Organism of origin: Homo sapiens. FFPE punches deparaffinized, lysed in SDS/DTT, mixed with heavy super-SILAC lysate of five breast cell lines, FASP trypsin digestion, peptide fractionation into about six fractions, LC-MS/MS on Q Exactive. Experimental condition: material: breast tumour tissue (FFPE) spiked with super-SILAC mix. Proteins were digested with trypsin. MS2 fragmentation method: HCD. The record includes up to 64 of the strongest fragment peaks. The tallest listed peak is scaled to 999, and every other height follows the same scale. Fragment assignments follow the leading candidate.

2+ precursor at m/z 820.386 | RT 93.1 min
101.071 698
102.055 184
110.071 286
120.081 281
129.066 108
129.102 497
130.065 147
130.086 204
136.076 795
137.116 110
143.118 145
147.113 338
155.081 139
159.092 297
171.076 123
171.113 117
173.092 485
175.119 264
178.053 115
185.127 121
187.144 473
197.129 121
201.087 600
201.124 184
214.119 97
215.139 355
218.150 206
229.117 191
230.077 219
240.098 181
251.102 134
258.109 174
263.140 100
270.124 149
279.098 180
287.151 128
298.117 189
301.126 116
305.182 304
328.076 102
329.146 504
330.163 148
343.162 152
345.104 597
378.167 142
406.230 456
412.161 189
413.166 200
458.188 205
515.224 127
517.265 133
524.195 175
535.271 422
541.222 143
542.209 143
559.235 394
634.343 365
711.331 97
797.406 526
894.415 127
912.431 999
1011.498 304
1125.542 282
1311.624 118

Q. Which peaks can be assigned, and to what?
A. 101.07 Q immonium; 102.06 E immonium; 129.10 y1-H2O; 130.09 y1-NH3; 136.08 Y immonium; 147.11 y1; 159.09 W immonium; 173.09 a2; 201.09 b2; 201.12 y2-NH3; 214.12 int(NV); 218.15 y2; 229.12 int(VE); 240.10 int(EQ-H2O); 251.10 int(N(deam)Y-CO); 258.11 int(EQ); 263.14 int(YV); 279.10 int(N(deam)Y); 305.18 y3; 329.15 b3; 330.16 int(VET); 378.17 int(VN(deam)Y); 406.23 y4; 515.22 b4; 517.27 y5-H2O; 535.27 y5; 634.34 y6; 797.41 y7; 894.42 y8-H2O; 912.43 y8; 1011.50 y9; 1125.54 y10; 1311.62 y11

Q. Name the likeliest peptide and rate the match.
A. AEQWNVN(deam)YVETSAK
Probability correct: 99%
Other contenders: none in contention